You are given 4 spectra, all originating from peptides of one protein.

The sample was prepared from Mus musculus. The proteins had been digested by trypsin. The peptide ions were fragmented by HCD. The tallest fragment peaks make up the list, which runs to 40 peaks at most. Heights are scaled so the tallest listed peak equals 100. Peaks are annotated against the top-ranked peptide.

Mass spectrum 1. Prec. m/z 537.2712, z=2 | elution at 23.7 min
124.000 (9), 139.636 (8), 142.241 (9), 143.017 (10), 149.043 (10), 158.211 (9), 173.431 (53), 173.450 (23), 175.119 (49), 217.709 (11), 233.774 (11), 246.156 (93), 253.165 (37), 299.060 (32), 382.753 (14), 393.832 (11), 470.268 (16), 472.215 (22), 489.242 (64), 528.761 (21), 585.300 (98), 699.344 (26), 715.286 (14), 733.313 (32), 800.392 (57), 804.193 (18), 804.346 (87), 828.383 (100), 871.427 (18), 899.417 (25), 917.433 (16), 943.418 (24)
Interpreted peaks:
* 175.12 = y1
* 246.16 = y2
* 489.24 = y4
* 733.31 = y6
* 804.35 = y7
* 470.27 = b4
* 585.30 = b5
* 699.34 = b6
* 828.38 = b7
* 899.42 = b8
* 472.22 = y4-17
* 943.42 = y8-17
* 253.17 = b2-17
* 800.39 = a7
* 871.43 = a8
* 528.76 = parent-17^2+
Putative peptide: LRAEDNEAR
Confidence: 99%
Competing matches: none found

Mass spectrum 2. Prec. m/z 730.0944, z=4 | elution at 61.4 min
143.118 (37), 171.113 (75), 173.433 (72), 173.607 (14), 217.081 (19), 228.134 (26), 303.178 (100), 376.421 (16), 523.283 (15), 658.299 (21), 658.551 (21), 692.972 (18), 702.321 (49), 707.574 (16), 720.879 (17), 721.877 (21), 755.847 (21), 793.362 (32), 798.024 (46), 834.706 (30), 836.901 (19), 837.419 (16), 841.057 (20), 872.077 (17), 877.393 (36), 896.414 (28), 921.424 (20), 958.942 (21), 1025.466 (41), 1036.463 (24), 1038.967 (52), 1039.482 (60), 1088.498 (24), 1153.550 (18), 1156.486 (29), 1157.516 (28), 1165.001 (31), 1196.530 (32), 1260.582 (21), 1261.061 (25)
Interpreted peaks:
* 303.18 = y2
* 793.36 = y6
* 921.42 = y7
* 1036.46 = y8
* 702.32 = y12^2+
* 836.90 = y14^2+
* 958.94 = y16^2+
* 1038.97 = y17^2+
* 692.97 = y17^3+
* 1088.50 = y18^2+
* 1196.53 = y20^2+
* 798.02 = y20^3+
* 1260.58 = y21^2+
* 171.11 = b2
* 143.12 = a2
* 217.08 = int SE
* 228.13 = int VQ
Putative peptide: VAVQQSEVC(+57.02)EDRIPGNVDQSC(+57.02)KDQR
Confidence: 99%
Competing matches: none found

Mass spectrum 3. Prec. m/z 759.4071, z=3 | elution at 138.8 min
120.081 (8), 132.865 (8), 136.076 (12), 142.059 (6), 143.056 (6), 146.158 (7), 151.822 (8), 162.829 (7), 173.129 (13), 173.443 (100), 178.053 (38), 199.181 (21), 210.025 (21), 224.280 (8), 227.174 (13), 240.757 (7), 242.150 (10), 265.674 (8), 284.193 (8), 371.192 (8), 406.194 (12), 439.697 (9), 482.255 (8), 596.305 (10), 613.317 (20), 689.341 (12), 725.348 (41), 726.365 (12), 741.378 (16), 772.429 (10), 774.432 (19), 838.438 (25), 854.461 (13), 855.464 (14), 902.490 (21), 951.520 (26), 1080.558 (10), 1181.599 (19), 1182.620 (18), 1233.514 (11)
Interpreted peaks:
* 482.26 = y4
* 596.31 = y5
* 725.35 = y6
* 838.44 = y7
* 951.52 = y8
* 1080.56 = y9
* 1181.60 = y10
* 227.17 = b2
* 284.19 = b3
* 613.32 = b6
* 854.46 = b8
* 199.18 = a2
* 371.19 = int ELQ
* 120.08 = F immonium
* 855.46 = b8 iso1
Putative peptide: ILGEAELQLQTELLENTSFK
Confidence: 98%
Competing matches: none found

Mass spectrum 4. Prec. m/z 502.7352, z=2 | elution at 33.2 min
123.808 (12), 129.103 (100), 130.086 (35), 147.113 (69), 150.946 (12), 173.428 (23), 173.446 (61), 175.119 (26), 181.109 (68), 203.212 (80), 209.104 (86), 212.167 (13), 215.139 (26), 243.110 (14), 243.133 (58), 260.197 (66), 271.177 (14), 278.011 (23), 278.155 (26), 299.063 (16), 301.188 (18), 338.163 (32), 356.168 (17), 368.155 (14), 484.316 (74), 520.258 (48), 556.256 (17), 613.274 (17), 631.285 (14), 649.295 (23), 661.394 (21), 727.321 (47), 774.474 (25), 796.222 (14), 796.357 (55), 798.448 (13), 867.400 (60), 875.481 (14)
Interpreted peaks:
* 147.11 = y1
* 278.16 = y2
* 520.26 = y5
* 649.30 = y6
* 796.36 = y7
* 867.40 = y8
* 209.10 = b2
* 356.17 = b3
* 243.11 = b4^2+
* 556.26 = b5
* 613.27 = b6
* 727.32 = b7
* 129.10 = y1-18
* 130.09 = y1-17
* 631.29 = y6-18
* 338.16 = b3-18
* 181.11 = a2
Putative peptide: HAFEAGNMK
Confidence: 99%
Competing matches: none found

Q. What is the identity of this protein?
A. Serine/threonine-protein kinase Nek1 (Nek1, P51954).

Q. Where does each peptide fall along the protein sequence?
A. HAFEAGNMK (201-209), LRAEDNEAR (455-463), ILGEAELQLQTELLENTSFK (766-785), VAVQQSEVCEDRIPGNVDQSCKDQR (887-911).

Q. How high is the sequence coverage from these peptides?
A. The coverage comes to 63 of 1203 residues, or 5%.